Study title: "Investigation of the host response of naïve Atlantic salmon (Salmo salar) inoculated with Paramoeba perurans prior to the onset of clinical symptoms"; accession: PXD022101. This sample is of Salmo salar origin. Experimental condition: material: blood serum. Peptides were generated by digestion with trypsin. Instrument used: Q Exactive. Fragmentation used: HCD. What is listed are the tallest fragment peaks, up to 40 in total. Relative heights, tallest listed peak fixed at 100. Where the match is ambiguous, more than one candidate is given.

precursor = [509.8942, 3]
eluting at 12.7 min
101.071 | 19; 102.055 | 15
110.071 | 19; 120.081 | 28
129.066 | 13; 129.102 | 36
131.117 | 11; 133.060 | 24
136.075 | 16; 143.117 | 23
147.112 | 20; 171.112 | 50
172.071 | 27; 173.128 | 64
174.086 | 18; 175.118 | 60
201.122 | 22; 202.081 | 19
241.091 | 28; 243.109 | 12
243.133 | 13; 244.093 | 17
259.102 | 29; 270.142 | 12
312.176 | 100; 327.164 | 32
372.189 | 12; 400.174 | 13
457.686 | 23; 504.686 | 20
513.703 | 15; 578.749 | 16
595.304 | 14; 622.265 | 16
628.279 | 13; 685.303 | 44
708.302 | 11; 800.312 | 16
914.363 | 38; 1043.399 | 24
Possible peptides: {"IGNSLENDGNSN[+0.9840]HR": "likely", "IGNSLENDGN[+0.9840]SNHR": "unlikely"}
Protein match: Uncharacterized protein isoform X1 (LOC106605344, A0A1S3RWS0)
Protein positions: 103-116
Organism: Salmo salar
Precursor neutral mass: 1526.661 Da
Peak labels (top candidate): y1 175.118, y2 312.176, y5 628.279, y6 685.303, y7 800.312, y8 914.363, y8²⁺ 457.686, y9 1043.399, y10²⁺ 578.749, y11²⁺ 622.265, b2 171.112, b4 372.189, a2 143.117, int GN 172.071, int SL-CO 173.128, int NS-CO 174.086, int SL 201.122, int NS 202.081, int GNS-H2O 241.091, int LE 243.133, int EN 244.093, int GNS 259.102, immonium E 102.055, immonium H 110.071